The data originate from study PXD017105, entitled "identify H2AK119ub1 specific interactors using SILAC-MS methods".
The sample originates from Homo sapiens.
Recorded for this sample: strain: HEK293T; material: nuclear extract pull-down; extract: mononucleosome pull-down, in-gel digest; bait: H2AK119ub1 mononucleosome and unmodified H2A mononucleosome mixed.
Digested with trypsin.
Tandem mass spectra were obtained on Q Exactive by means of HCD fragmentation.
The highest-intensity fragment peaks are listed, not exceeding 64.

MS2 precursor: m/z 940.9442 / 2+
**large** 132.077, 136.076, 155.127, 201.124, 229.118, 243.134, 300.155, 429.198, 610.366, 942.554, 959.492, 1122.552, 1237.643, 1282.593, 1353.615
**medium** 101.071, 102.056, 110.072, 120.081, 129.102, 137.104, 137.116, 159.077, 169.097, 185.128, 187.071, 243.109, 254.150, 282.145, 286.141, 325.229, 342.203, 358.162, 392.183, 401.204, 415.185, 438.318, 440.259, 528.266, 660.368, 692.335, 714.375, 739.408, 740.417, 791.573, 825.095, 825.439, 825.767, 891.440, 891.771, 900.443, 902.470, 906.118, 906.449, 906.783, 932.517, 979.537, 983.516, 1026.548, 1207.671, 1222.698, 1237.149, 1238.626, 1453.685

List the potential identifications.
ADIEVAC[+57.0215]YGYEGIDAVK[+8.0142]
ID confidence: 99%

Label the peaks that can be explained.
155.13 [y1+]; 325.23 [y3+]; 440.26 [y4+]; 610.37 [y6+]; 739.41 [y7+]; 902.47 [y8+]; 959.49 [y9+]; 1122.55 [y10+]; 1282.59 [y11+]; 1353.62 [y12+]; 187.07 [b2+]; 300.16 [b3+]; 429.20 [b4+]; 528.27 [b5+]; 137.12 [y1-H2O+]; 282.15 [b3-H2O+]; 159.08 [a2+]; 401.20 [a4+]; 286.14 [internal GID]; 342.20 [internal IEV]; 358.16 [internal DIE]; 415.19 [internal EGID]; 102.06 [imm(E)]; 136.08 [imm(Y)]

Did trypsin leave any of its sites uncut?
It has none.

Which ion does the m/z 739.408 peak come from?
Peak m/z 739.408 -> y7+: the last 7 residues (EGIDAVK), charge 1+.

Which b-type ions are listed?
b2, b3, b4 and b5.

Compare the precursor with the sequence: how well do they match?
The computed m/z is 940.9449; the error is therefore -0.8 ppm.